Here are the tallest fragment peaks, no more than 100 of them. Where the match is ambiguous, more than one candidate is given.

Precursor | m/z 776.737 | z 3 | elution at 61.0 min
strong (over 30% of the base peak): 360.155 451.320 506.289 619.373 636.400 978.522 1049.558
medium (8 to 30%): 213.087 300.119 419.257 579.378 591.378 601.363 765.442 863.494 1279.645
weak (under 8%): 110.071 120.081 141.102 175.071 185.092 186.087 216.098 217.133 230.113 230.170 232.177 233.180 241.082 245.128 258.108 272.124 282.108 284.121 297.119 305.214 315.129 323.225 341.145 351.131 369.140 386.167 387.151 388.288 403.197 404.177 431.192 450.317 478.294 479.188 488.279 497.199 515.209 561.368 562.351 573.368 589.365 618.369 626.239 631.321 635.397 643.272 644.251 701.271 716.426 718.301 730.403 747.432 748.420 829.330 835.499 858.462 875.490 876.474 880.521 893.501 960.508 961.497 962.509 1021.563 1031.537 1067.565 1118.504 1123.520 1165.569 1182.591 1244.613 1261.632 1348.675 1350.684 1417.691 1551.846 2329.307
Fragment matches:
m/z 451.320: y1 +K(tmtpro)
m/z 579.378: y2 +Q
m/z 636.400: y3 +G
m/z 765.442: y4 +E
m/z 893.501: y5 +Q
m/z 1067.565: y7 +SS
m/z 1182.591: y8 +D
m/z 1279.645: y9 +P
m/z 1350.684: y10 +A
m/z 419.257: b1 +(tmtpro)-N
m/z 506.289: b2 +S
m/z 619.373: b3 +L
m/z 716.426: b4 +P
m/z 863.494: b5 +F
m/z 978.522: b6 +D
m/z 1049.558: b7 +A
m/z 1261.632: b9 +PD
m/z 1348.675: b10 +S
m/z 561.368: y2-H2O
m/z 562.351: y2-NH3
m/z 747.432: y4-H2O
m/z 748.420: y4-NH3
m/z 875.490: y5-H2O
m/z 876.474: y5-NH3
m/z 1165.569: y8-NH3
m/z 631.321: y9-H2O(2+)
m/z 488.279: b2-H2O
m/z 601.363: b3-H2O
m/z 960.508: b6-H2O
m/z 961.497: b6-NH3
m/z 1244.613: b9-NH3
m/z 1417.691: b11-H2O
m/z 478.294: a2
m/z 591.378: a3
m/z 835.499: a5
m/z 1021.563: a7
m/z 175.071: internal SS
m/z 185.092: internal PD-CO
m/z 186.087: internal GQ
m/z 213.087: internal PD
m/z 216.098: internal SQ
m/z 217.133: internal PF-CO
m/z 230.113: internal QE-CO
m/z 245.128: internal PF
m/z 258.108: internal QE
m/z 282.108: internal PDS-H2O
m/z 297.119: internal QEG-H2O
m/z 300.119: internal PDS
m/z 315.129: internal QEG
m/z 360.155: internal PFD
m/z 387.151: internal PDSS
m/z 431.192: internal PFDA
m/z 515.209: internal PDSSQ
m/z 643.272: internal PFDAPD
m/z 644.251: internal PDSSQE
m/z 120.081: Imm-F
m/z 305.214: tag ion
Assignment: (tmtpro)-NSLPFDAPDSSQEGQK(tmtpro) - 99%
Modified residues: a TMTpro tag on the N-terminus and a TMTpro tag on K16
Molecular formula: C88[13C]14H160N22[15N]4O35
Intensity explained: 89%
Bonds covered: 15 of 15
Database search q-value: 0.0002
Protein's organism: Rattus norvegicus
Neutral mass: 2327.189 Da

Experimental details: The sample material stems from Rattus norvegicus. The sample: material: hippocampus; time: aged (70 weeks old at start); tmt mix: ethanol gavage and water gavage rats; fraction: 21. Proteolytic enzyme: trypsin. Data acquired on Q Exactive HF.